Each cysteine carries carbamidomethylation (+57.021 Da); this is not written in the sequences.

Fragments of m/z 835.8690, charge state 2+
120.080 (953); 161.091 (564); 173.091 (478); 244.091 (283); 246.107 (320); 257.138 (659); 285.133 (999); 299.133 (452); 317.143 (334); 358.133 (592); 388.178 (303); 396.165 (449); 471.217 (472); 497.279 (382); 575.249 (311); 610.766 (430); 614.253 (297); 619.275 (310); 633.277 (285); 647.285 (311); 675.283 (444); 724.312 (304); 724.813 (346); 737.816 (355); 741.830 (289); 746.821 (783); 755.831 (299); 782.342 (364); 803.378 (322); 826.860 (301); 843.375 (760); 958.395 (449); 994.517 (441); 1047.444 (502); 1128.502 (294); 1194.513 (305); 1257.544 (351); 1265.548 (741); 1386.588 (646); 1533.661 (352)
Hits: {"HFEEAVDGECPPQR": 0.99}
Chemical formula: C70H103N21O25S
Share of listed intensity explained: 39%
Bond coverage: 8 of 13
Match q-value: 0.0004
Species: Homo sapiens
Cleavage: one end was not made by the enzyme
Stretches of unproven order: G8-C10, P11-R14
Explained peaks: 120.080 -> F immonium | 257.138 -> a2 | 285.133 -> b2 | 396.165 -> b3-H2O | 497.279 -> y4 | 614.253 -> b5 | 826.860 -> precursor-H2O++ | 843.375 -> y7 | 958.395 -> y8 | 1128.502 -> y10 | 1257.544 -> y11 | 1386.588 -> y12 | 1533.661 -> y13

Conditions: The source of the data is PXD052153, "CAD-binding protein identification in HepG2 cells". Derived from Homo sapiens. Conditions of this sample: strain: HepG2; material: cell lysate; genotype: stable expression of FLAG-tagged CAD; treatment: pull-down with bait FLAG-CAD; extract: anti-FLAG M2 affinity purification, on-bead tryptic digest. Proteins were cut into peptides with trypsin. Instrument: Q Exactive (fragmentation by HCD).